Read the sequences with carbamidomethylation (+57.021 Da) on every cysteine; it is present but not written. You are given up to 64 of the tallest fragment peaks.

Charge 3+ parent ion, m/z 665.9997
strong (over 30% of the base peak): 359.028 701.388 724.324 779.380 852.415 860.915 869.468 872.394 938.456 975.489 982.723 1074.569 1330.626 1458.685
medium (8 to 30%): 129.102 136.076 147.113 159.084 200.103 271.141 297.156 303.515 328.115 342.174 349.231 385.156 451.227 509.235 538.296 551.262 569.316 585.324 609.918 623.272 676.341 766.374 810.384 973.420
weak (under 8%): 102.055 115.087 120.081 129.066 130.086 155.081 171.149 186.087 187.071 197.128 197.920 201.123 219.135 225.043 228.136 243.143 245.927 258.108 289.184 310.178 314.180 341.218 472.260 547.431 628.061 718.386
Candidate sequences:
1) GAAAAPVPDDPTAAAAM[Oxidation]AAAAAK | 90%
Mods: oxidation on M17
Formula: C84H138N24O30S
Error: +2.1 ppm
Bonds covered: 8 of 22
Protein: C2H2-type domain-containing protein (CHLRE_03g152150v5, A8J2L0)
Location: 208-230
Taxon: Chlamydomonas reinhardtii
Annotation:
m/z 147.113: y(1)
m/z 289.184: y(3)
m/z 1458.685: y(16)
m/z 779.380: y(17)(2+)
m/z 129.066: b(2)
m/z 200.103: b(3)
m/z 271.141: b(4)
m/z 342.174: b(5)
m/z 538.296: b(7)
m/z 129.102: y(1)-H2O
m/z 130.086: y(1)-NH3
m/z 201.123: y(2)-NH3
m/z 243.143: y(6)-NH3(2+)
m/z 314.180: a(5)

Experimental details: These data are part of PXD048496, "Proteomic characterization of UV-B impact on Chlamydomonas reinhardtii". Material from Chlamydomonas reinhardtii was analysed. Sample details: material: cells, membrane-enriched pellet; treatment: control (UV-B blocked); time: 16 h; medium: High Salt Medium. Proteins were digested with trypsin. Instrument used: Q Exactive HF.